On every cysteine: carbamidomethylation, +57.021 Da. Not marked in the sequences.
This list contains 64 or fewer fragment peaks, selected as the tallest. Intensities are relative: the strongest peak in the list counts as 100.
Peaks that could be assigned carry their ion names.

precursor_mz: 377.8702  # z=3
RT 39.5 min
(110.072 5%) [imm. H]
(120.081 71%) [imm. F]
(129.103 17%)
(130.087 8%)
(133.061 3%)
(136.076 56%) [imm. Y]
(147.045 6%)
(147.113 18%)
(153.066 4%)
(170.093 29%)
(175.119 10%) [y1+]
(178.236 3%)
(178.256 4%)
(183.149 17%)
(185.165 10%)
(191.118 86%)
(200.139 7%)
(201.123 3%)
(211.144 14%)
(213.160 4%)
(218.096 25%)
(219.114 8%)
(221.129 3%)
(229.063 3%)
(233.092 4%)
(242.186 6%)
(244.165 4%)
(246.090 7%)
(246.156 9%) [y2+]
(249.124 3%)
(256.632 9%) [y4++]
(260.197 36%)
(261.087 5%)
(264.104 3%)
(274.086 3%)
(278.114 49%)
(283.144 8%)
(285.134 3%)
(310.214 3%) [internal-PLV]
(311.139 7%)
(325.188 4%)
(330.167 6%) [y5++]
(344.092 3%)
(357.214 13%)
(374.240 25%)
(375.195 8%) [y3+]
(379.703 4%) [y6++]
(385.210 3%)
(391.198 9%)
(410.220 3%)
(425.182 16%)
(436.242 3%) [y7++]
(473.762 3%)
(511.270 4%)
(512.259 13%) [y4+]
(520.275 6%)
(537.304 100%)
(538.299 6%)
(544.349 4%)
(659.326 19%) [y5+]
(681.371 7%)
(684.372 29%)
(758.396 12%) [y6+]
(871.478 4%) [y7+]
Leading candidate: YPLVFHEAR
Probability: 0.99
Elemental formula: C54H78N14O13; Monoisotopic mass: 1130.5873 Da; Precursor error: +1.3 ppm; Cleavages seen: 7 of 8; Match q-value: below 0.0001; Residues the ladder does not order: Y1-P2

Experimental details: Organism(s): Moorella thermoacetica ATCC 39073. Sample conditions: strain: ATCC 39073. The enzyme used for digestion was trypsin. MS instrument: Orbitrap Fusion Lumos | fragmentation: HCD.